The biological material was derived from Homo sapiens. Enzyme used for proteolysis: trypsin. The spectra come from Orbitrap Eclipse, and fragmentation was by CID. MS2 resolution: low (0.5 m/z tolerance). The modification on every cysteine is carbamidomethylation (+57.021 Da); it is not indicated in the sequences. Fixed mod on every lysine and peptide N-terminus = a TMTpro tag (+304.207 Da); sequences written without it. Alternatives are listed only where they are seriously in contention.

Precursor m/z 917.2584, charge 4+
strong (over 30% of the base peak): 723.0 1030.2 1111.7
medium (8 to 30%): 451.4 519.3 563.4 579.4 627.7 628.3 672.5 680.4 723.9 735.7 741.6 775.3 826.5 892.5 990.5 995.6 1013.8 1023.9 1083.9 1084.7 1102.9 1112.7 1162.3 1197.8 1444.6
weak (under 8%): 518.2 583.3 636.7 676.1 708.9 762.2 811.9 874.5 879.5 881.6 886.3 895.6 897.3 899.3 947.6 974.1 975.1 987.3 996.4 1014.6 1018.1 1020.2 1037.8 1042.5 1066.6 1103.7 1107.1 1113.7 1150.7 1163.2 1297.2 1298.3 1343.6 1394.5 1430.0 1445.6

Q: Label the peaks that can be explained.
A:
y_1 +K	451.4
y_2 +Q	579.4
y_3 +T	680.4
y_5 +AQ	879.5
y_12²⁺	1013.8
y_14²⁺ +PV	1111.7
y_14³⁺	741.6
y_15²⁺ +T	1162.3
y_15³⁺	775.3
y_16²⁺ +A	1197.8
b_2 +DV	519.3
b_5 +PPL	826.5
b_7 +SE	1042.5
b_10 +TEA	1343.6
b_10²⁺	672.5
b_11 +T	1444.6
b_11²⁺	723.0
b_21²⁺	1430.0
y_14-H2O²⁺	1102.9
b_13-H2O²⁺	811.9
b_11 iso1	1445.6

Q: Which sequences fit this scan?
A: DVPPLSETEATPVPIKDM(ox)EIAQTQK
Posterior probability: 99%
Could also be: -

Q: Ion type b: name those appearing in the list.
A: b2, b5, b7, b10, b11 and b21.

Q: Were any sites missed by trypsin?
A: 1: after K16.

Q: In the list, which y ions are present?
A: y1, y2, y3, y5, y12, y14, y15 and y16.

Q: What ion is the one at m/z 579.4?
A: m/z 579.4 is labelled y_2, which refers to the last 2 residues (QK), charge 1+.